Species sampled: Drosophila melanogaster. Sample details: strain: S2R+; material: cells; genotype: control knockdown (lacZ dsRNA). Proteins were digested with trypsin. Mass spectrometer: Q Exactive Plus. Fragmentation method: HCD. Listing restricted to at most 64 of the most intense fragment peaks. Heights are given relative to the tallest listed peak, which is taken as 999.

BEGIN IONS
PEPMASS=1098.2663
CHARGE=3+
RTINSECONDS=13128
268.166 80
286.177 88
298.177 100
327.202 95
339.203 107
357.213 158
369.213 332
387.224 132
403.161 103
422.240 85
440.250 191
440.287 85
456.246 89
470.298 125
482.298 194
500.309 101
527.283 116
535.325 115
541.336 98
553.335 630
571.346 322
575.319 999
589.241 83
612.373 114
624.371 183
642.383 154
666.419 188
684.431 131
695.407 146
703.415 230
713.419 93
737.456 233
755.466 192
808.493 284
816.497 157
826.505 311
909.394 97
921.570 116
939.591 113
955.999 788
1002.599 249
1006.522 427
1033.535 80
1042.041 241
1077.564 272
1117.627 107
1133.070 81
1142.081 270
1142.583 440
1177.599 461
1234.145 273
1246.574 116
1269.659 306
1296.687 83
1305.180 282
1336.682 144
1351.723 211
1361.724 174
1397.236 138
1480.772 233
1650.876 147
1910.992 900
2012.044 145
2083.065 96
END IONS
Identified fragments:
575.319 y4
703.415 y5
816.497 y6
1002.599 y8
1117.627 y9
1351.723 y11
1480.772 y12
1650.876 y14
1910.992 y16
955.999 y16++
2012.044 y17
1006.522 y17++
2083.065 y18
1042.041 y18++
1077.564 y19++
1142.081 y20++
1177.599 y21++
1234.145 y22++
1269.659 y23++
1305.180 y24++
1361.724 y25++
1397.236 y26++
387.224 b4
500.309 b5
571.346 b6
684.431 b7
755.466 b8
826.505 b9
939.591 b10
1033.535 y18-NH3++
1133.070 y20-H2O++
298.177 b3-H2O
369.213 b4-H2O
482.298 b5-H2O
553.335 b6-H2O
666.419 b7-H2O
737.456 b8-H2O
808.493 b9-H2O
921.570 b10-H2O
268.166 internal ITA-H2O
286.177 internal ITA
327.202 internal AIAA
357.213 internal TALA
1142.583 y20++ iso1
Top hit: TITALAIAALAEAATPYGIESFDSVLKPLW[+31.9898]K - 0.85; else something else - 0.15
Calculated mass: 3291.7642 Da | Precursor error: +3.9 ppm | Share of listed intensity explained: 83% | Bonds covered: 20 of 30 | Stretches of unproven order: T1-A4, P16-Y17, G18-I19, S21-F22, S24-V25, P28-K31